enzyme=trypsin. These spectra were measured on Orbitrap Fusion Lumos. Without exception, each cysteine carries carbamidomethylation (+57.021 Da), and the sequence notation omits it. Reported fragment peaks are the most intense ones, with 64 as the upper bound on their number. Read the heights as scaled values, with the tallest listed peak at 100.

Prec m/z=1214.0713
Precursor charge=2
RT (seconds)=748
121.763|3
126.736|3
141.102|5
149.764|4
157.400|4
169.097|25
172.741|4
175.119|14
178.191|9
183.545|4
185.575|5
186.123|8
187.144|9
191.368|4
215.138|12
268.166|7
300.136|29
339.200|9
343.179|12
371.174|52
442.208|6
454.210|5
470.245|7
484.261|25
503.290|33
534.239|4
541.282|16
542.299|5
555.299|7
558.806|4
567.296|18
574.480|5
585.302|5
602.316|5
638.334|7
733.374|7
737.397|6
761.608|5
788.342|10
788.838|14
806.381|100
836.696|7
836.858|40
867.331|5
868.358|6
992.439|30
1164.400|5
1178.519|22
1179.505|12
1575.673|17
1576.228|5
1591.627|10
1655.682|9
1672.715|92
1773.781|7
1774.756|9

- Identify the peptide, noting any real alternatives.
  VAPAMALTPPQGDADADGM(ox)DVNVR [almost certain, 99%]

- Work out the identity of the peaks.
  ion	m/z
AP-CO internal	141.102
AP internal	169.097
y1	175.119
LT-CO internal	187.144
LT internal	215.138
b3	268.166
PAM internal	300.136
b4	339.200
APAM internal	371.174
b5	470.245
PAMAL internal	484.261
b6	541.282
y5-NH3	585.302
y5	602.316
b8-H2O	737.397
y15²⁺	788.342
y15²⁺ iso1	788.838
y7	806.381
y16²⁺	836.858
y9	992.439
y11	1178.519
y15	1575.673
y16-NH3	1655.682
y16	1672.715
y17	1773.781

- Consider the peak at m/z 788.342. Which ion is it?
  The signal at m/z 788.342 corresponds to y15²⁺, namely the last 15 residues (PQGDADADGMDVNVR), charge 2+.

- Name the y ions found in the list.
  y1, y5, y7, y9, y11, y15, y16 and y17.

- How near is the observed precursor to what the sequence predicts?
  Error +3.1 ppm vs. calculated m/z 1214.0676.